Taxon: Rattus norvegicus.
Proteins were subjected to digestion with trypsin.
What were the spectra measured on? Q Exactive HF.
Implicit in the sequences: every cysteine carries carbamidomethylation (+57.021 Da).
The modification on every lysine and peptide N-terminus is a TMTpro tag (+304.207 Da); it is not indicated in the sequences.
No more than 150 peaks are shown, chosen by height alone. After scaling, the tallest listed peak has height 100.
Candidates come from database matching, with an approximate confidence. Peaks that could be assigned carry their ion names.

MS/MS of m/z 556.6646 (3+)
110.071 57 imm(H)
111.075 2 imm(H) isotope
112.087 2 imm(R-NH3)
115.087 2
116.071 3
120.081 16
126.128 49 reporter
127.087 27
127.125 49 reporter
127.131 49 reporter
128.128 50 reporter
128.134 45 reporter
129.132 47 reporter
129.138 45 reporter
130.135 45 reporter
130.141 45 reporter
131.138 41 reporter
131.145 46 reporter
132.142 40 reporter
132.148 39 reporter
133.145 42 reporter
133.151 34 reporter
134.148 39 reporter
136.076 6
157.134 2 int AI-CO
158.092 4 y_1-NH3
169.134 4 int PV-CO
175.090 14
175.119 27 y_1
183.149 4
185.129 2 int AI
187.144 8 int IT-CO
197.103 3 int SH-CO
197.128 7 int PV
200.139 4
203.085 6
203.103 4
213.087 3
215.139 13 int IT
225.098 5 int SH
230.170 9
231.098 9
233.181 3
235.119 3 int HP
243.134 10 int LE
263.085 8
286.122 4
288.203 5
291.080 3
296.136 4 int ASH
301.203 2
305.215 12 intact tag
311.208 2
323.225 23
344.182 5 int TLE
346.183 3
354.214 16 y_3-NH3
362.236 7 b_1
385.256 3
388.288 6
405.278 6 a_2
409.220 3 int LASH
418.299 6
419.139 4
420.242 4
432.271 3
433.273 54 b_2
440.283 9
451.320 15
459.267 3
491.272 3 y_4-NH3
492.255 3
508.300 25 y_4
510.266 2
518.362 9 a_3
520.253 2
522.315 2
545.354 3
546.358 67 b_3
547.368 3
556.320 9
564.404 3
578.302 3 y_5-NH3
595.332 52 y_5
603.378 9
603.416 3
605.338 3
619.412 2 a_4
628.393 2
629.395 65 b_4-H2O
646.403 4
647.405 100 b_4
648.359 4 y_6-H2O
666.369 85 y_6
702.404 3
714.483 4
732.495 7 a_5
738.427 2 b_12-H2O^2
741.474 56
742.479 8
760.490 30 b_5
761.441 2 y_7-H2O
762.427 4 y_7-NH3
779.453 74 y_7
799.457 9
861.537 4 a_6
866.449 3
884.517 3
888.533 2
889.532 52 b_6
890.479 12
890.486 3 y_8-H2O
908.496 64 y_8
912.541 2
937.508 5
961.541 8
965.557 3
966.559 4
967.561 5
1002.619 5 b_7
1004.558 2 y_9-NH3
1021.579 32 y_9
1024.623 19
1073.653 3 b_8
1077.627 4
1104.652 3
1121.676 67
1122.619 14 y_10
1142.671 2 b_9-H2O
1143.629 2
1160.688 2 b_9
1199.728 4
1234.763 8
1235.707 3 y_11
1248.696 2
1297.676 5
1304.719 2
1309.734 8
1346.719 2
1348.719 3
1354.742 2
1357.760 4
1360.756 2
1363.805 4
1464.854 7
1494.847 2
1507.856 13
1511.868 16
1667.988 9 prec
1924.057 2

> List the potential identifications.
* GAITLELASHPVR, 0.99

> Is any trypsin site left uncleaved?
Missed sites: 0.